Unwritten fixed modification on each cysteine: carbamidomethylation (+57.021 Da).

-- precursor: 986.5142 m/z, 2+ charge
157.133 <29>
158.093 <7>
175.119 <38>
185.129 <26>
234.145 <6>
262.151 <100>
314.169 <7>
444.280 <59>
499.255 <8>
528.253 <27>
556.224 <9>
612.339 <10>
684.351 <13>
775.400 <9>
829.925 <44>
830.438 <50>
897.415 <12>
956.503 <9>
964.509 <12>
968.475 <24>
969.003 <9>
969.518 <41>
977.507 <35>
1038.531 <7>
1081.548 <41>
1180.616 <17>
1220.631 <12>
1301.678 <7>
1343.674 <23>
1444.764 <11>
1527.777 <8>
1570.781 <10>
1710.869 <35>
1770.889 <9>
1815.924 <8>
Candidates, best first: {"ALEAGGLYVLATERHESR": "confident, 99%"}
Chemical formula: C85H138N26O28
Monoisotopic mass: 1971.0174 Da
Share of listed intensity explained: 66%
Bonds covered: 9 of 17
Residues whose order the peaks leave open: A1-L2, A4-G6, V9-E13, H15-E16
Fragment matches: 175.119: y1 +R; 262.151: y2 +S; 528.253: y4 +HE; 684.351: y5 +R; 829.925: y15++; 185.129: b2 +AL; 314.169: b3 +E; 499.255: b6 +AGG; 612.339: b7 +L; 775.400: b8 +Y; 1444.764: b14; 1710.869: b16 +HE; 158.093: y1-NH3; 897.415: y7-NH3; 1081.548: y9-NH3; 1180.616: y10-NH3; 1343.674: y11-NH3; 1570.781: y14-NH3; 1770.889: y16-NH3; 157.133: a2; 977.507: p-H2O++

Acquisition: The sample originates from Hyphomicrobium sp. MC8b. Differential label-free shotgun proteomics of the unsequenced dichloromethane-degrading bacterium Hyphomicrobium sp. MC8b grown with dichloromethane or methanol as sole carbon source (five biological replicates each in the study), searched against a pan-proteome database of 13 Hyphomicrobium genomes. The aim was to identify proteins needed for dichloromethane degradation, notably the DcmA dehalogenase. Conditions of this sample: strain: MC8b; material: cells; medium: mineral minimal medium; time: exponential phase; genome: PRJEB40967. The protein sample was treated with trypsin for digestion. MS used: Q Exactive HF.